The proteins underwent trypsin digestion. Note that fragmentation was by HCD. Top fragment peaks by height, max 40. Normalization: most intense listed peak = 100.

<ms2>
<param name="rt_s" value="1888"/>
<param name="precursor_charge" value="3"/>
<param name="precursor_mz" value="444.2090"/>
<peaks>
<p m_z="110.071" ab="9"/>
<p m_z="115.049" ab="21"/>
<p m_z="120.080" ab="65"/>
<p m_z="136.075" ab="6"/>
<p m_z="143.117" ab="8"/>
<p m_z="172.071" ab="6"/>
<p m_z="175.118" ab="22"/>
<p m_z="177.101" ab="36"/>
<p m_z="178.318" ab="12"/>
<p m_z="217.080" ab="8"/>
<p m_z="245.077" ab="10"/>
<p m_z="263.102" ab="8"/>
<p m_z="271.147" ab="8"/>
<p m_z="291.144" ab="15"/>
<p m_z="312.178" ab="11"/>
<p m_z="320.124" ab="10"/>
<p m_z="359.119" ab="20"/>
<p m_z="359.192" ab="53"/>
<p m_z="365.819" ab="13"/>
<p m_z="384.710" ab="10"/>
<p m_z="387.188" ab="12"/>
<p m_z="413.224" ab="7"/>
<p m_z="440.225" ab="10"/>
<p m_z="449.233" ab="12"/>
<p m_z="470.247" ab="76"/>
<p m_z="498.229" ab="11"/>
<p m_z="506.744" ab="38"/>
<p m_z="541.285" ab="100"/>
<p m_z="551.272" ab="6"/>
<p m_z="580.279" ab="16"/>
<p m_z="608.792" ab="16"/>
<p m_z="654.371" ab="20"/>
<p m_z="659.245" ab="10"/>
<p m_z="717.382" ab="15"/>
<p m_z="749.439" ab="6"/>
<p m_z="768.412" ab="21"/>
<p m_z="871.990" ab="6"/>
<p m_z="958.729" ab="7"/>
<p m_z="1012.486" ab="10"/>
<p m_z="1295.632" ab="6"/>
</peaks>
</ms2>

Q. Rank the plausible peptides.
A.
  GGGFDENLAGTHR	high

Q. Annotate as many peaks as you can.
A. {"immonium H": 110.071, "b2": 115.049, "immonium F": 120.080, "b3": 172.071, "y1": 175.118, "DE-CO internal": 217.080, "DE internal": 245.077, "FD internal": 263.102, "y5^2": 271.147, "y2": 312.178, "GFD internal": 320.124, "DEN internal": 359.119, "y7^2": 384.710, "y10^3": 387.188, "y3": 413.224, "y8-H2O^2": 440.225, "y8^2": 449.233, "y4": 470.247, "y9-NH3^2": 498.229, "y9^2": 506.744, "y5": 541.285, "y10^2": 580.279, "y11^2": 608.792, "y6": 654.371, "b7-H2O": 659.245, "y7": 768.412, "y9": 1012.486}